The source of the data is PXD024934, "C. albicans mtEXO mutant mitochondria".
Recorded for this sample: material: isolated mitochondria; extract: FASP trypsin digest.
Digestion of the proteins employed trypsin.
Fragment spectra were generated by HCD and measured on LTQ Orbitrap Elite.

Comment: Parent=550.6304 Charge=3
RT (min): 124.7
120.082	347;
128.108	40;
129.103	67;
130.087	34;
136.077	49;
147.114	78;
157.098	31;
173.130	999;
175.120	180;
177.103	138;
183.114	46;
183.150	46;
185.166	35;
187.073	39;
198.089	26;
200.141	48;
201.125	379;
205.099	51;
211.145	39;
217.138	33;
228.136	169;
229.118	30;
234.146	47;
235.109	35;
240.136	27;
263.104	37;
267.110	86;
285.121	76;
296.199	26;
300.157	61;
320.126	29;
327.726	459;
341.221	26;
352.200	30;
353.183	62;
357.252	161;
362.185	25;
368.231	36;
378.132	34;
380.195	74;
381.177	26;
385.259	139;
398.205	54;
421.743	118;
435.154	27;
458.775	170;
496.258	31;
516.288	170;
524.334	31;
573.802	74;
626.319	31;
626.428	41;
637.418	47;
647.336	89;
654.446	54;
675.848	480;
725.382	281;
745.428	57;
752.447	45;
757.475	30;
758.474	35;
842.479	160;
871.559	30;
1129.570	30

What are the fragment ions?
120.082 -> imm F, 129.103 -> internal-VG-CO, 157.098 -> internal-VG, 173.130 -> a2, 175.120 -> y1, 177.103 -> internal-GF-CO, 183.114 -> b2-H2O, 183.150 -> internal-PL-CO, 201.125 -> b2, 205.099 -> internal-GF, 211.145 -> internal-PL, 229.118 -> internal-DL, 235.109 -> internal-FD-CO, 263.104 -> internal-FD, 320.126 -> internal-GFD, 327.726 -> y5^2, 368.231 -> y3-NH3, 378.132 -> internal-FDD, 385.259 -> y3, 435.154 -> internal-GFDD, 458.775 -> y7^2, 516.288 -> y8^2, 524.334 -> y4-NH3, 573.802 -> y9^2, 637.418 -> y5-NH3, 647.336 -> y10^2, 654.446 -> y5, 675.848 -> y11^2, 725.382 -> y12^2, 752.447 -> y6-NH3, 1129.570 -> y9-NH3

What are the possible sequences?
SLVGFDDFDLRPLR (confidence 0.99)